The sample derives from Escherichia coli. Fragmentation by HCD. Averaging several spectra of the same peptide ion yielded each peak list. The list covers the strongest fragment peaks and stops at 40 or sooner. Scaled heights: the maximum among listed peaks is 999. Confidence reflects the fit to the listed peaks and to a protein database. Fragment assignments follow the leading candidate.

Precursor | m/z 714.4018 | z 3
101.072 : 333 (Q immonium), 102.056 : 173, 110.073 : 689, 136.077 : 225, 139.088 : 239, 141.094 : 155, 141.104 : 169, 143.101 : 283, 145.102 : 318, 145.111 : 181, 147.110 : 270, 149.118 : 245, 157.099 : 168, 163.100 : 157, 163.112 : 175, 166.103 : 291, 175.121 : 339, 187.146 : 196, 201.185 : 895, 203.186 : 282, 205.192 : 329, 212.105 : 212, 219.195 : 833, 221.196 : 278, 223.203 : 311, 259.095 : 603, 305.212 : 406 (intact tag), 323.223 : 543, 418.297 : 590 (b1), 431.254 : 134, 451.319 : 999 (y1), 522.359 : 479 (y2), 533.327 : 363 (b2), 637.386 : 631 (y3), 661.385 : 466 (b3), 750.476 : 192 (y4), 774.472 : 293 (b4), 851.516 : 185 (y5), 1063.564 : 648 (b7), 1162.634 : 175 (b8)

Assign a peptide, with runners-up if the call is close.
(itraq8)-IDQLSSDVQTLN(deam)AK(itraq8) (99%)

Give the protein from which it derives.
Major outer membrane lipoprotein Lpp (lpp, P69776), residues 27 to 40.